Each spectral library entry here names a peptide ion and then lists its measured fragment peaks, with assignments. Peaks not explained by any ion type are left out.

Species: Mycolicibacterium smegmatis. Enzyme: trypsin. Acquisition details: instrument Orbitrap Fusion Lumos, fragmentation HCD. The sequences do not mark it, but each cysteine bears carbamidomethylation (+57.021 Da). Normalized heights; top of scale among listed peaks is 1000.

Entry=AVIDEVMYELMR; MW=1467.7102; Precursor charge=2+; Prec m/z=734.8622
Mass,intensity,annotation
143.118,534,a2
171.112,302,b2
229.118,435,internal-ID
245.077,251,internal-DE
711.349,519,y5
842.387,1000,y6
941.454,676,y7
1070.501,313,y8
1185.522,725,y9
$$$$
Est. probability: 0.99

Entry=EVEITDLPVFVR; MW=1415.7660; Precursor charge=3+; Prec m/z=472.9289
Mass,intensity,annotation
169.133,214,internal-PV-CO
175.118,136,y1
197.128,205,internal-PV
201.122,159,a2
211.106,144,b2-H2O
309.191,413,y5++
358.160,153,b3
421.254,429,y3
520.320,232,y4
617.374,1000,y5
687.313,127,b6
$$$$
Est. probability: 0.99

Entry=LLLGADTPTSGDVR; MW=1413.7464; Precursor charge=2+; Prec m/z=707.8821
Mass,intensity,annotation
171.112,81,internal-LG
175.118,56,y1
199.180,593,a2
227.175,802,b2
242.149,127,internal-LGA
274.186,535,y2
284.196,91,internal-LLG
340.258,67,b3
345.139,76,internal-GADT
355.233,108,internal-LLGA
357.176,186,internal-LGAD
397.279,48,b4
446.236,46,y4
458.188,34,internal-PTSGD
529.247,56,y11-H2O++
533.266,44,y5
585.789,112,y12-H2O++
594.793,99,y12++
634.313,56,y6
684.391,26,b7
698.872,30,parent-H2O++
699.374,39,parent-H2O++ iso1
713.349,26,y7-H2O
731.366,1000,y7
832.412,460,y8
929.431,33,y9-H2O
947.439,431,y9
1000.464,24,y10-H2O
1018.474,145,y10
1057.486,47,y11-H2O
1075.497,622,y11
1170.566,28,y12-H2O
1188.580,213,y12
$$$$
Est. probability: 0.99